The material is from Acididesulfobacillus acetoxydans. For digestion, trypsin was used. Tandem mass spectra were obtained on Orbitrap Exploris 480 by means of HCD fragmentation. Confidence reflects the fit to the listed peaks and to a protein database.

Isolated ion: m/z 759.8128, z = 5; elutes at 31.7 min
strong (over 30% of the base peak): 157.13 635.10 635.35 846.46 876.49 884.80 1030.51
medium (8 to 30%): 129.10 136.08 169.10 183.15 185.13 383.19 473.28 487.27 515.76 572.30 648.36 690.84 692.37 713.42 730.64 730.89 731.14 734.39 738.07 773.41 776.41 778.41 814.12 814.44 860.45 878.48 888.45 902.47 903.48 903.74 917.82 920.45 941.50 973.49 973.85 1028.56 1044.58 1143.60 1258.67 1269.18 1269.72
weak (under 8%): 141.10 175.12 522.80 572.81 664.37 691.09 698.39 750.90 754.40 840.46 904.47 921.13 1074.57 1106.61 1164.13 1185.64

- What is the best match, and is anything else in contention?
  AITEKGIYPAVDPLDSTSRILSPQVLGAEHYQVAR - near certain

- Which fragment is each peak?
  y23^3+: 846.46
b25^3+: 884.80
b8: 876.49
a2: 157.13
y9: 1030.51
internal PAVD: 383.19
imm. Y: 136.08
y21^3+: 776.41
b10: 1044.58
y25^3+: 917.82
b7: 713.42
y27^3+: 973.85
y10: 1143.60
b2: 185.13
y20^3+: 738.07
internal PA: 169.10
y13^2+: 734.39
b9^2+: 487.27
y6: 773.41
y10^2+: 572.30
y9^2+: 515.76
b12: 1258.67
y26^3+: 941.50
y8: 973.49
y4: 473.28
y22^3+: 814.12
y7: 902.47
y23^2+: 1269.18
y1: 175.12
internal PA-28: 141.10
b10^2+: 522.80
y21^2+: 1164.13
y20^2+: 1106.61

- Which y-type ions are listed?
  y1, y4, y6, y7, y8, y9, y10, y13, y20, y21, y22, y23, y25, y26 and y27.